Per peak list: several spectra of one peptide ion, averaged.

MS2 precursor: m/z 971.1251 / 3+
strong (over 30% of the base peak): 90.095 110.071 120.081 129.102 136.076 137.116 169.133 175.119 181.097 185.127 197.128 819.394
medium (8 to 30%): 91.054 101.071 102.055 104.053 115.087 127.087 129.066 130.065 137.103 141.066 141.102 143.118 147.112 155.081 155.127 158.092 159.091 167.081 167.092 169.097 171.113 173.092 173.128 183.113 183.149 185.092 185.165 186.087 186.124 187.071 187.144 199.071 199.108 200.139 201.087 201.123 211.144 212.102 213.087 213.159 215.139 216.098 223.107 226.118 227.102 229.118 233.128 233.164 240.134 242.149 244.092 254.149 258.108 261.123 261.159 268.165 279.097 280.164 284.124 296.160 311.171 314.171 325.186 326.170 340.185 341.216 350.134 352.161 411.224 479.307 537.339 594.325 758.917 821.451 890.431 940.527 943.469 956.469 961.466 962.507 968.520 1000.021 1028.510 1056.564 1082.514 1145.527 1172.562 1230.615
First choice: R(+10.01)ALEGGINFFDTANSYSDGSSEEIVGR(+10.01)
ID confidence: 0.90
Modified residues: a heavy SILAC label on R1 and a heavy SILAC label on R27; Chemical formula: C111[13C]12H187N27[15N]8O46; Share of listed intensity explained: 23%; Backbone bonds with an ion: 9 of 26; Protein: 1-deoxyxylulose-5-phosphate synthase YajO (yajO, P77735); Stretches of unproven order: R1-G6, I7-N8, F10-D11, T12-Y16, S17-D18, G19-I24
Explained peaks: 120.081 [F immonium]; 136.076 [Y immonium]; 185.127 [y1]; 102.055 [E immonium]; 242.149 [y2]; 171.113 [y3(2+)]; 821.451 [b8]; 943.469 [y9]; 968.520 [b9]; 1145.527 [y11]; 296.160 [internal-ALE-18]; 341.216 [y3]; 1230.615 [b11]; 244.092 [internal-EGG]; 940.527 [a9]; 594.325 [b6]; 314.171 [internal-ALE]

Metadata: The biological material was derived from Escherichia coli. The technique used to fragment the peptides was HCD.